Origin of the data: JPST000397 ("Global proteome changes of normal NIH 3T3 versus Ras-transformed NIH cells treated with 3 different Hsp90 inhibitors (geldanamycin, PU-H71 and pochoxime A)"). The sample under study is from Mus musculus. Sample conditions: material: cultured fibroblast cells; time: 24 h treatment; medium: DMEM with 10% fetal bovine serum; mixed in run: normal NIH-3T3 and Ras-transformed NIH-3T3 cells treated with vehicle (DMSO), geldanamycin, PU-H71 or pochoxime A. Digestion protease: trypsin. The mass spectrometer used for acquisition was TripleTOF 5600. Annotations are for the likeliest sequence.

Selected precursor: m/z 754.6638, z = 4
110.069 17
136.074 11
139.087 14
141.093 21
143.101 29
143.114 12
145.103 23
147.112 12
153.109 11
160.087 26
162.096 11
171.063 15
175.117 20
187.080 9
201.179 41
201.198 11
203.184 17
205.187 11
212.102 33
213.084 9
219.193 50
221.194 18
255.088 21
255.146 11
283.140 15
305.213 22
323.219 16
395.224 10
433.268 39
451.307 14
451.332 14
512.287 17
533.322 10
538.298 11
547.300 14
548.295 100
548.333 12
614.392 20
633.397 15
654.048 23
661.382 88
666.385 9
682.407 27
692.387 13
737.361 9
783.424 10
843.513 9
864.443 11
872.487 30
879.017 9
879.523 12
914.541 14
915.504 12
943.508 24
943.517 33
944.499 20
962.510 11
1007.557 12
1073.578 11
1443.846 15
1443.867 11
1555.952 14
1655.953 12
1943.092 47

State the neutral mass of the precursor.
Evaluating 4 × (m/z − 1.00728) gives 3014.626 Da.

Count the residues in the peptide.
Its length is 22 residues.

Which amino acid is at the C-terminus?
Arginine (R)

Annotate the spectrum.
y(1) +R = 175.12; y(4) +HSL = 512.29; y(6) +GL = 682.41; y(8) 2+ +K[+304.2054]L = 614.39; y(10) +TD = 1443.87; y(13) 2+ +AEI = 879.02; y(14) 2+ +A = 914.54; b(1) +[+304.2054]-Q = 433.27; b(2) +D = 548.30; b(3) +L = 661.38; b(5) +PN = 872.49; b(6) +A = 943.52; a(3) = 633.40; internal-PNA = 283.14; imm. H = 110.07; whole tag = 305.21; y(13) 2+ M+1 = 879.52

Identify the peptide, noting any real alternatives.
1) [+304.2054]-QDLPNAMNAAEITDK[+304.2054]LGLHSLR	0.99

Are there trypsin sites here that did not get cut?
Missed cleavage count: 1; located after K15.

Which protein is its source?
ADP-ribosylation factor 1 (Arf1, P84078), residues 128 to 149; the same sequence is also encoded elsewhere (other genes: 2).